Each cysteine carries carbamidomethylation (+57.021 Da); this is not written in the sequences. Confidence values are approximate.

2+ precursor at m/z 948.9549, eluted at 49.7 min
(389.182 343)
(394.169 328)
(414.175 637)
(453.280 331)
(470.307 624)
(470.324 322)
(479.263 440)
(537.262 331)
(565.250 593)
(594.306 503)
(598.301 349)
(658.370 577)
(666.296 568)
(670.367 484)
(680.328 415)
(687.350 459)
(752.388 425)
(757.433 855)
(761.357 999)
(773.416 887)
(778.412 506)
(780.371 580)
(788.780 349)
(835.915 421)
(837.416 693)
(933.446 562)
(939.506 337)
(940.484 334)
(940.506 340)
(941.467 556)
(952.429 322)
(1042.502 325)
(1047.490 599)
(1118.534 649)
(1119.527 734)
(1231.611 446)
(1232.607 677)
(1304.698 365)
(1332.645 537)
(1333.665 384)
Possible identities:
* AYACVTLANCSTDPVVR	90%
Modified residues: only the fixed ones
Molecular formula: C79H129N23O27S2
Theoretical neutral mass: 1895.8870 Da
Precursor mass error: +4.4 ppm
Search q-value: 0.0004
Stretches of unproven order: A1-V5, S11-D13, P14-R17
Interpreted peaks:
470.307	y4
773.416	y7
933.446	y8
1047.490	y9
1118.534	y10
1231.611	y11
1332.645	y12
565.250	b5
666.296	b6
453.280	y4-17
761.357	b7-18
1232.607	y11 isotope

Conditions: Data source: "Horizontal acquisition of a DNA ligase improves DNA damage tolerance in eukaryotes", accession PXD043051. Species sampled: Adineta vaga. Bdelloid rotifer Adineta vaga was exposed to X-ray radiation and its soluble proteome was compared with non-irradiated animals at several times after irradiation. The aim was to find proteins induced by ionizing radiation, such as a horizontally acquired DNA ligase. Experimental condition: material: whole animal soluble protein extract. Enzyme: trypsin. The instrument used was timsTOF Pro.